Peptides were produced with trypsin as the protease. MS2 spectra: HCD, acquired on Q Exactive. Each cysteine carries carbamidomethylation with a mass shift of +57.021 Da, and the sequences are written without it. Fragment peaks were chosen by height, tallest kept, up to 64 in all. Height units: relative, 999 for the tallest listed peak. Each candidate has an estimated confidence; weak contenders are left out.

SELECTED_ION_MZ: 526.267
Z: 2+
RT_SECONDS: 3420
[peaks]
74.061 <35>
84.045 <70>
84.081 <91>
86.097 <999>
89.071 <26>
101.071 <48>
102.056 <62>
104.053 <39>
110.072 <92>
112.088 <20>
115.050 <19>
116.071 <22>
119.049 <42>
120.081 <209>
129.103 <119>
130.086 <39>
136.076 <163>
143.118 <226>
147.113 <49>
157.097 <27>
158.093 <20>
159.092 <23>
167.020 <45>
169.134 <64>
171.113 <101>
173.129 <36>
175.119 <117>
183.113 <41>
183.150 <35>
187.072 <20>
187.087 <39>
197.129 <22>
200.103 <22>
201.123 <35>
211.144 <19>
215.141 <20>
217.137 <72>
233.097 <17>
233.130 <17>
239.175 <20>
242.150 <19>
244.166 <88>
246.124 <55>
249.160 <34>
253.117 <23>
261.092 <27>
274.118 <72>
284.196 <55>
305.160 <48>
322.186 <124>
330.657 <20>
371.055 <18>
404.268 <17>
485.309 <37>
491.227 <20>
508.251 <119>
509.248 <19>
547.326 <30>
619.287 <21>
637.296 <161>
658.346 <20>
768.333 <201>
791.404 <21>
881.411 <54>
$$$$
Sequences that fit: {"GLLMEGEFR": 0.99}
Elemental formula: C46H74N12O14S | Calculated mass: 1050.5168 Da | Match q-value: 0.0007 | Observed mass: 1050.519 Da | Order not fixed by the main ion series: G1-L2, G6-E7
Assigned peaks: imm. L/I (86.10) | a2 (143.12) | imm. F (120.08) | y6 (768.33) | y5 (637.30) | y2 (322.19) | y4 (508.25) | y1 (175.12) | b2 (171.11) | imm. E-H2O (84.05) | imm. E (102.06) | b3 (284.20) | y7 (881.41) | y2-NH3 (305.16) | imm. M (104.05) | int ME (261.09) | y5-H2O (619.29) | y1-NH3 (158.09) | y4-NH3 (491.23) | imm. R-NH3 (112.09) | int EG (187.07) | int ME-CO (233.10)